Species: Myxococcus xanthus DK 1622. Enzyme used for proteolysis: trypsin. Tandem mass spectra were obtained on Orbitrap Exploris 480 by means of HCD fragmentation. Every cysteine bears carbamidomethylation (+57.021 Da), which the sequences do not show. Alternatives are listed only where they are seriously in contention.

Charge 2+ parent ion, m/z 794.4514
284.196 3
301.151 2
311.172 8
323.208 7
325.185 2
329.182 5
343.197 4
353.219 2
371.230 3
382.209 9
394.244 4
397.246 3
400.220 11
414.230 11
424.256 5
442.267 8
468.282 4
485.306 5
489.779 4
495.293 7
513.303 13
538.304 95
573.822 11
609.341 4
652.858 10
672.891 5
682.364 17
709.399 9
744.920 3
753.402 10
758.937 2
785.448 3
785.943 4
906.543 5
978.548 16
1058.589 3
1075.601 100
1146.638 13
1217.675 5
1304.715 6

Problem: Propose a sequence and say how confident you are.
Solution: {"VALSAAPPKAPANRPGA": "secure, 99%"}

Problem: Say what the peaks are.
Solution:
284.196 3 b3
301.151 2 ?
311.172 8 ?
323.208 7 int PPK
325.185 2 ?
329.182 5 ?
343.197 4 int ALSA
353.219 2 b4-H2O
371.230 3 b4
382.209 9 ?
394.244 4 int APPK
397.246 3 ?
400.220 11 ?
414.230 11 ?
424.256 5 b5-H2O
442.267 8 b5
468.282 4 ?
485.306 5 a6
489.779 4 y10++
495.293 7 b6-H2O
513.303 13 b6
538.304 95 y11++
573.822 11 y12++
609.341 4 y13++
652.858 10 y14++
672.891 5 b14++
682.364 17 y7
709.399 9 y15++
744.920 3 y16++
753.402 10 y8
758.937 2 ?
785.448 3 precursor-H2O++
785.943 4 precursor-NH3++
906.543 5 b10
978.548 16 y10
1058.589 3 ?
1075.601 100 y11
1146.638 13 y12
1217.675 5 y13
1304.715 6 y14

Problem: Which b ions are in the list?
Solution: b3, b4, b5, b6, b10 and b14.

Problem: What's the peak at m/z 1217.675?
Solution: The peak at m/z 1217.675 belongs to y13, i.e. the last 13 residues (AAPPKAPANRPGA), charge 1+.

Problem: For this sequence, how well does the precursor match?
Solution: A theoretical m/z of 794.4519 puts the error at -0.6 ppm.